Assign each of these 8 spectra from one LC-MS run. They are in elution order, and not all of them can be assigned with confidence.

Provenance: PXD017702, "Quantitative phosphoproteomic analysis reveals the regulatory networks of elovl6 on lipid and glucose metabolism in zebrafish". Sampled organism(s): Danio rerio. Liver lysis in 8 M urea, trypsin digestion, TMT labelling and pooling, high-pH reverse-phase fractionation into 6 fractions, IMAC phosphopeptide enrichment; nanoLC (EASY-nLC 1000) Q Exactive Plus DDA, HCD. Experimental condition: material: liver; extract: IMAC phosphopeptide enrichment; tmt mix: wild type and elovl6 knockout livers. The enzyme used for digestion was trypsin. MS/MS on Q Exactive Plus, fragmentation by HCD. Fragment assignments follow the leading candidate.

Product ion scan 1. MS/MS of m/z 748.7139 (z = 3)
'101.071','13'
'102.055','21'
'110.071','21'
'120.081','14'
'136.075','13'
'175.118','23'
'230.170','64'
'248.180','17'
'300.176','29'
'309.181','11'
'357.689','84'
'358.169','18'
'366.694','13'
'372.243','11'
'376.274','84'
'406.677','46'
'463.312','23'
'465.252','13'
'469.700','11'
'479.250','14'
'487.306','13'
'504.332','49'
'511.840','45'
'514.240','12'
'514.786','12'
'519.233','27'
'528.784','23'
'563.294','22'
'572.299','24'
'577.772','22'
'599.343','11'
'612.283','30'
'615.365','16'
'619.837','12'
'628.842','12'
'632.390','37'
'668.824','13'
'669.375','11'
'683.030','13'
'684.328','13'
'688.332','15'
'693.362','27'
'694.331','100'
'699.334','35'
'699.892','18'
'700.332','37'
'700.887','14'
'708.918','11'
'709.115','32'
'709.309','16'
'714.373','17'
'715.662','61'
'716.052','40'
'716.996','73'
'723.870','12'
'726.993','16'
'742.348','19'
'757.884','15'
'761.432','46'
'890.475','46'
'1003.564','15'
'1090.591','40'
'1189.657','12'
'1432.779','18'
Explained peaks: y1 +K[+229.1629] (376.274), y2 +Q (504.332), y3 +Q (632.390), y4 +E (761.432), y5 +E (890.475), y6 +L (1003.564), y7 +S (1090.591), y8 +V (1189.657), b4++ (309.181), b5++ +N[+0.9840] (366.694), b9++ (577.772), b12++ +SLE (742.348), y2-NH3 (487.306), y3-NH3 (615.365), b4-H2O (599.343), b4-H2O++ (300.176), b5-H2O (714.373), b5-H2O++ (357.689), b7-H2O++ (469.700), b8-H3PO4++ (479.250), b8-H2O++ (519.233), b9-H3PO4++ (528.784), b10-H3PO4++ (572.299), b10-H2O++ (612.283), b11-H3PO4++ (628.842), b11-H2O++ (668.824), b12-H3PO4++ (693.362), b13-H3PO4++ (757.884), prec-H3PO4+++ (716.052), imm Q (101.071), imm E (102.055), intact tag (230.170)
Peptide matches:
1) [+229.1629]-RSGSN[+0.9840]GS[+79.9663]VVSLEEQQK[+229.1629] (confidence 0.90)
Formula: C84[13C]8H157N24[15N]2O36P | Taxon: Danio rerio | Stretches of unproven order: R1-S4, G6-V8

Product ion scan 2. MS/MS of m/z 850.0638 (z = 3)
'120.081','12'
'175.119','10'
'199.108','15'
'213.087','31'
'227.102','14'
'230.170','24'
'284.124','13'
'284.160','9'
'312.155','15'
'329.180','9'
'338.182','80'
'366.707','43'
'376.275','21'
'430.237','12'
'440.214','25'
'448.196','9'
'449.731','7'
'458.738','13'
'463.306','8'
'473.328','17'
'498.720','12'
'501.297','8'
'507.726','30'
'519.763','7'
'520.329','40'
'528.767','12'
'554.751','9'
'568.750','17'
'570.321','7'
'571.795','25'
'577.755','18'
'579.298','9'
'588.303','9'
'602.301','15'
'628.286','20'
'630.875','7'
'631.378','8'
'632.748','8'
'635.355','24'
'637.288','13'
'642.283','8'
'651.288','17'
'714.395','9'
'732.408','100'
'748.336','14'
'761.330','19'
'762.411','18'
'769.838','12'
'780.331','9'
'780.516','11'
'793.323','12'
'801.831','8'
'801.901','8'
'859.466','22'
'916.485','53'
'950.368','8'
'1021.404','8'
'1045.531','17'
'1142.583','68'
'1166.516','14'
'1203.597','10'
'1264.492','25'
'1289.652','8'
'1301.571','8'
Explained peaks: y1 +K[+229.1629] (376.275), y2 +S (463.306), y3 +G (520.329), y4 +N[+0.9840] (635.355), y5 +P (732.408), y5++ (366.707), b6 (950.368), b7 +A (1021.404), b9 +NE (1264.492), y5-H2O (714.395), b9-H3PO4 (1166.516), internal PDV (312.155), internal PDVQ (440.214), intact tag (230.170)
Peptide matches:
1) [+229.1629]-SS[+79.9663]SYSEANEPDVQIPN[+0.9840]GSK[+229.1629] (confidence 0.75)
2) none of these (confidence 0.25)

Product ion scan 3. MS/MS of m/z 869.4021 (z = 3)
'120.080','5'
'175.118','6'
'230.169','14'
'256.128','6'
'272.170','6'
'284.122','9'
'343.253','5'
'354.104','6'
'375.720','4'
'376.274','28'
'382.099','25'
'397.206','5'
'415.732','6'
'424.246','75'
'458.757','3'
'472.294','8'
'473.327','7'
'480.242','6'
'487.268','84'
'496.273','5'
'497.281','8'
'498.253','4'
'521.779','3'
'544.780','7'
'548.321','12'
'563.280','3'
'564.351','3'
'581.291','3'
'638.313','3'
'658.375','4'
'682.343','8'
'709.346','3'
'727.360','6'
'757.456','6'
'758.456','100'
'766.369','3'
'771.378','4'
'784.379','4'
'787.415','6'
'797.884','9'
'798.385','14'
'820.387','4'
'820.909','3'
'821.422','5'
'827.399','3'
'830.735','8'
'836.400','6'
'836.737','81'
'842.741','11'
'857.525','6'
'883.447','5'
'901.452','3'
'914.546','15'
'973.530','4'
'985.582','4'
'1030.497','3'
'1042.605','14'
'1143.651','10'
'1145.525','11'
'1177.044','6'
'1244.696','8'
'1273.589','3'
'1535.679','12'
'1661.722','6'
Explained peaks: y1 +R (175.118), y2 +P (272.170), y4 +PQ (497.281), y6++ +PR (375.720), y7++ +P (424.246), b1 +[+229.1629]-L (343.253), b2 +E (472.294), b3 +W (658.375), b4 +E (787.415), b5 +N (901.452), b6 +E (1030.497), b7 +D (1145.525), b8 +Q (1273.589), b10 +FN[+0.9840] (1535.679), y7-NH3++ (415.732), y8-H3PO4++ (458.757), y9-H3PO4 (973.530), y9-H3PO4++ (487.268), y10-H3PO4++ (544.780), y12-H3PO4++ (682.343), b5-H2O (883.447), b12-H3PO4 (1661.722), prec-H3PO4+++ (836.737), imm F (120.080), intact tag (230.169)
Peptide matches:
1) [+229.1629]-LEWENEDQFN[+0.9840]GS[+79.9663]PPRPQPR (confidence 0.90)
Formula: C108[13C]4H166N30[15N]O39P | Taxon: Danio rerio | Stretches of unproven order: F9-N10, G11-S12, P14-R15, P16-Q17

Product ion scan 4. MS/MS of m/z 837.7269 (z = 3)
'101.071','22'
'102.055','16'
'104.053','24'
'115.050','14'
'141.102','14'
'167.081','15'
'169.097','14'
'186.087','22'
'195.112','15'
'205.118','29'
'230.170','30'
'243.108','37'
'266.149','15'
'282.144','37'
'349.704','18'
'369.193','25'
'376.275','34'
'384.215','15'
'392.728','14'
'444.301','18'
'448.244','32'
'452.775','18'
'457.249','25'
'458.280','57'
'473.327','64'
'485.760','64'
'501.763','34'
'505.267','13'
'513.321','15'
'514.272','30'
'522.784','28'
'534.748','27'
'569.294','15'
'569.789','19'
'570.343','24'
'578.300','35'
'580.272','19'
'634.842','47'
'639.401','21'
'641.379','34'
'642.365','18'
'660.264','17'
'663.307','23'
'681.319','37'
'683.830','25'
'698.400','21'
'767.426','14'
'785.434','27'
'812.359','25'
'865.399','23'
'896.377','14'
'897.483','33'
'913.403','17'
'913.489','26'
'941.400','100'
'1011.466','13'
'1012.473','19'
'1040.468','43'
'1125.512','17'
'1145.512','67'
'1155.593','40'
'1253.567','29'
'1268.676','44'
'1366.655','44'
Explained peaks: y2 +VS (205.118), y11 (1145.512), b2 +[+229.1629]-TL (444.301), b7 (1011.466), b9 +GG (1125.512), b10 +Q (1253.567), b11 +L (1366.655), b3-H3PO4 (513.321), b4-H3PO4 (641.379), b5-H3PO4 (698.400), b6-H3PO4 (785.434), b6-H2O (865.399), b7-H3PO4 (913.489), b10-H3PO4 (1155.593), b11-H3PO4 (1268.676), internal QGG (243.108), internal PPS (282.144), internal PPSPSN (580.272), internal PSNTME (660.264), imm Q (101.071), imm E (102.055), imm M (104.053), intact tag (230.170)
Peptide matches:
1) [+229.1629]-TLS[+79.9663]QGSQGGQLPPSPSNTMEVS (confidence 0.85)
2) none of these (confidence 0.15)
Formula: C98[13C]4H169N27[15N]O41PS | Taxon: Danio rerio | Stretches of unproven order: T1-L2, S3-Q7, P12-E20, V21-S22

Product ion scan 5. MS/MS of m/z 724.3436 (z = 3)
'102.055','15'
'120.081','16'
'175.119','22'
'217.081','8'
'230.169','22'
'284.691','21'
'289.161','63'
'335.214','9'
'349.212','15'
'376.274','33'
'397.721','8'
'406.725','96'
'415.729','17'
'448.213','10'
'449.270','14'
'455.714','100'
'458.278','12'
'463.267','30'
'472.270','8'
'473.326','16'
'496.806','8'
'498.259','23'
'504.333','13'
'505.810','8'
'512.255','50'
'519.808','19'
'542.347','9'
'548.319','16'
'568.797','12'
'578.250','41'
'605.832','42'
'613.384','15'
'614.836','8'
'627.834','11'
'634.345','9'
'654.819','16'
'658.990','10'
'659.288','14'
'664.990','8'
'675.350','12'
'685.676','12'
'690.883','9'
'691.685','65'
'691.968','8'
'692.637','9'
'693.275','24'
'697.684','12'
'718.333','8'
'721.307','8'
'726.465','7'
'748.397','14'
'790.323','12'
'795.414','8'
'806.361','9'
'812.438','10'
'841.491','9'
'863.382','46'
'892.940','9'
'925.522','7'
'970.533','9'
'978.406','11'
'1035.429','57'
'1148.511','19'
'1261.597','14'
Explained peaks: y1 +R (175.119), y3 +GG (289.161), y6 +SSD (578.250), y7 +D (693.275), y8 +L (806.361), y9 +G (863.382), b5++ (455.714), b6++ +L (512.255), b7++ +L (568.797), b3-H3PO4++ (284.691), b4-H3PO4++ (349.212), b5-H3PO4 (812.438), b5-H3PO4++ (406.725), b6-H3PO4 (925.522), b6-H3PO4++ (463.267), b7-H3PO4++ (519.808), b8-H3PO4++ (548.319), prec-NH3+++ (718.333), imm E (102.055), intact tag (230.169)
Peptide matches:
1) [+229.1629]-RLS[+79.9663]EDLLGNGLDSSDGGR with an M+1 precursor (confidence 0.90)
Formula: C82[13C]4H146N26[15N]O36P | Stretches of unproven order: R1-D5, G8-N9, S13-D15

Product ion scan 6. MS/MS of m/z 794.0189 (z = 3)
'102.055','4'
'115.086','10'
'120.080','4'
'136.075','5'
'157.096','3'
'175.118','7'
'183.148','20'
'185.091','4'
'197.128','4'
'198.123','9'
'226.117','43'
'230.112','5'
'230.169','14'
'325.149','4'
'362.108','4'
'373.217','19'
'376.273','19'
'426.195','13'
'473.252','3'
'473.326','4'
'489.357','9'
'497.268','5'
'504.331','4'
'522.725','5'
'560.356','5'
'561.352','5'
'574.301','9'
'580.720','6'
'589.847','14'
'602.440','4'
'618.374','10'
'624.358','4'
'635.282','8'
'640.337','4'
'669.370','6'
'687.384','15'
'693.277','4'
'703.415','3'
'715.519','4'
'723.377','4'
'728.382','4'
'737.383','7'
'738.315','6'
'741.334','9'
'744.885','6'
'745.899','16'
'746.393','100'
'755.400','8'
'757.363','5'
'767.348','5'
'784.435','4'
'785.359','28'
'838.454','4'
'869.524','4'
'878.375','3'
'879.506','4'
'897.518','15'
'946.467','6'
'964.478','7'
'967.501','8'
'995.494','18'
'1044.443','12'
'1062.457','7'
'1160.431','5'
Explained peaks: y1 +R (175.118), y3 +PT (373.217), y6 +PST[+79.9663] (738.315), y10 (1160.431), y10++ (580.720), y12++ +PQ (693.277), b5 (785.359), b7 +PI (995.494), y6-H3PO4 (640.337), y8-H3PO4 (878.375), y10-H3PO4 (1062.457), b3-H3PO4 (473.252), b4-H3PO4 (574.301), b5-H3PO4 (687.384), b5-H2O (767.348), b6-H3PO4 (784.435), b7-H3PO4 (897.518), a5 (757.363), a7 (967.501), intact tag (230.169)
Peptide matches:
1) [+229.1629]-SSS[+79.9663]TLPIPQPSS[+79.9663]APST[+79.9663]PTR (confidence 0.25)
2) [+229.1629]-SS[+79.9663]STLPIPQPSS[+79.9663]APST[+79.9663]PTR (confidence 0.20)
3) [+229.1629]-S[+79.9663]SSTLPIPQPSS[+79.9663]APST[+79.9663]PTR (confidence 0.15)
4) [+229.1629]-SSS[+79.9663]TLPIPQPSS[+79.9663]APS[+79.9663]TPTR (confidence 0.05)
5) none of these (confidence 0.35)

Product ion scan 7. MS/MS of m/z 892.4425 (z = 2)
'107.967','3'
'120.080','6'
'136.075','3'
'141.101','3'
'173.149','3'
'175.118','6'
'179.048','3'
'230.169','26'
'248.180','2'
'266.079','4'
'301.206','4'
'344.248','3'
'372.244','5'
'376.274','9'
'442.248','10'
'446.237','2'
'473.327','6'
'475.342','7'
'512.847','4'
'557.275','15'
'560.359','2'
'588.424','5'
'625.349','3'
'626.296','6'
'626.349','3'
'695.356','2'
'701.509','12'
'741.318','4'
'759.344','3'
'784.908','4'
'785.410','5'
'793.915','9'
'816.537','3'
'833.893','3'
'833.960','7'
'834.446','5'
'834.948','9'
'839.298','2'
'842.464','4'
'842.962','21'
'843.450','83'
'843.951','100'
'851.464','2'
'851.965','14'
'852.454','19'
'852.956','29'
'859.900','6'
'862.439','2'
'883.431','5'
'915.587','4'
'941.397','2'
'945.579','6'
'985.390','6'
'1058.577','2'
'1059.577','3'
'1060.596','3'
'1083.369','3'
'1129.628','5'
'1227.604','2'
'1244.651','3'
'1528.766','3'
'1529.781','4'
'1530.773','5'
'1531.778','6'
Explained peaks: y2 +K[+229.1629]V (475.342), y3 +L (588.424), y4 +L (701.509), y5 +D (816.537), y6 +E (945.579), y7 +D (1060.596), y8 +S[+79.9663] (1227.604), b2 +[+229.1629]-PD (442.248), b3 +D (557.275), b5 +S[+79.9663]D (839.298), b7 +ED (1083.369), b10++ +LLK[+229.1629] (833.893), y8-H3PO4 (1129.628), y9-H3PO4 (1244.651), b4-H3PO4 (626.296), b5-H3PO4 (741.318), b7-H3PO4 (985.390), b10-H3PO4++ (784.908), prec-H3PO4++ (843.450), prec-H2O++ (883.431), intact tag (230.169), b10-H3PO4++ iso1 (785.410), prec-H3PO4++ iso1 (843.951)
Peptide matches:
1) [+229.1629]-PDDS[+79.9663]DEDLLK[+229.1629]V (confidence 0.99)
Formula: C68[13C]8H125N14[15N]2O30P | Taxon: Danio rerio | Stretches of unproven order: P1-D2

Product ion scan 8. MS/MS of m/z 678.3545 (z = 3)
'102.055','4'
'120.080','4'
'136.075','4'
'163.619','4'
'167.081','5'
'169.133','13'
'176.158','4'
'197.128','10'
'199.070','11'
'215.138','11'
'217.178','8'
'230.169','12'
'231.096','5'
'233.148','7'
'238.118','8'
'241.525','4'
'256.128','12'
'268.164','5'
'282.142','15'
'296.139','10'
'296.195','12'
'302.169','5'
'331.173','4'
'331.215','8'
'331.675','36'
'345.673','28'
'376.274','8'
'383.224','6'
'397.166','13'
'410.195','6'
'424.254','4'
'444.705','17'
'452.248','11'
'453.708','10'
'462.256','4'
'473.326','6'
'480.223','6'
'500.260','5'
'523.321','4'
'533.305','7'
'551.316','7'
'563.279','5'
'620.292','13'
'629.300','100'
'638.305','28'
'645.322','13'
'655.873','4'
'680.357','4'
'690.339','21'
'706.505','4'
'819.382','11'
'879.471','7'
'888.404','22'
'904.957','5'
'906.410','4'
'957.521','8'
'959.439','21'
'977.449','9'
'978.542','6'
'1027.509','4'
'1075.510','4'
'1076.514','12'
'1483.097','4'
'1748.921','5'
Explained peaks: y2 +TL (233.148), y10 (957.521), b1 +[+229.1629]-S[+79.9663] (397.166), b4 +PPV (690.339), b5 +E (819.382), b6 +S (906.410), b7 +A (977.449), b8 +V (1076.514), y2-H2O (215.138), y3-H2O (302.169), b6-H2O (888.404), b7-H3PO4 (879.471), b7-H2O (959.439), b8-H3PO4 (978.542), a3 (563.279), internal PSA-H2O (238.118), internal PSA (256.128), internal AVP (268.164), internal PVV (296.195), internal PVVS (383.224), internal PSAPV (452.248), internal PSAPVV (551.316), imm E (102.055), intact tag (230.169)
Peptide matches:
1) [+229.1629]-S[+79.9663]PPVESAVPSAPVVSSTL (confidence 0.90)
Formula: C84[13C]4H147N19[15N]O32P | Taxon: Danio rerio | Stretches of unproven order: P2-V4, P9-S16, T17-L18